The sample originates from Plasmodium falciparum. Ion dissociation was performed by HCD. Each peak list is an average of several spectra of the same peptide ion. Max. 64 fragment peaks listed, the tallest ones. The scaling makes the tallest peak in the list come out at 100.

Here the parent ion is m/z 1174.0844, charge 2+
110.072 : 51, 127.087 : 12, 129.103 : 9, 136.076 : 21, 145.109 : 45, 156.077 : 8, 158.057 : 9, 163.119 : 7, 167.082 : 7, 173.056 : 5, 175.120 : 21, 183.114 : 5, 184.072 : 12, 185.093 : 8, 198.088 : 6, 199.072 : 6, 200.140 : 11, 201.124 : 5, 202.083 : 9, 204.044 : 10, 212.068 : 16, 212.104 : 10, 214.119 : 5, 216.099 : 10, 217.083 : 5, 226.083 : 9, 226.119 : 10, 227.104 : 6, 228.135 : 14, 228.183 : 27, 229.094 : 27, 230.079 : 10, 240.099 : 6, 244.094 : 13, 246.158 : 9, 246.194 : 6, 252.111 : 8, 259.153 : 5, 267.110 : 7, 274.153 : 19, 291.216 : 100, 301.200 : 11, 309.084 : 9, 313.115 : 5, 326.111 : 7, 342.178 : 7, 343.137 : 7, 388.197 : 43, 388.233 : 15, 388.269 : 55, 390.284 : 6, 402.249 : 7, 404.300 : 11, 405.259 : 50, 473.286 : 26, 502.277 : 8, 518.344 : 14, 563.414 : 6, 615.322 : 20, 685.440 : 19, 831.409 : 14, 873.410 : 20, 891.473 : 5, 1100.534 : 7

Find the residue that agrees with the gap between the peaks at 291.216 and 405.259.
Subtraction gives 114.043, which matches the residue mass of asparagine (N) (114.043).

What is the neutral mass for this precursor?
That works out to 2346.154 Da: (m/z − 1.00728) × 2.

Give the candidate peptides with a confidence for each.
(itraq4)-ENINEELNINEDGSNINK(itraq4)
Estimated confidence: 99%
Other candidates: none found

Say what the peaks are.
145.109: tag ion; 246.158: a1; 274.153: b1; 291.216: y1; 342.178: int. NIN; 388.197: b2; 388.233: y2-17; 405.259: y2; 473.286: a3; 518.344: y3; 615.322: b4; 873.410: b6; 891.473: y7; 1100.534: b8

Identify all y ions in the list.
y1, y2, y3 and y7.

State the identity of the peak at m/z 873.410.
Identity of m/z 873.410: b6 - the first 6 residues (ENINEE), charge 1+.

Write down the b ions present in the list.
b1, b2, b4, b6 and b8.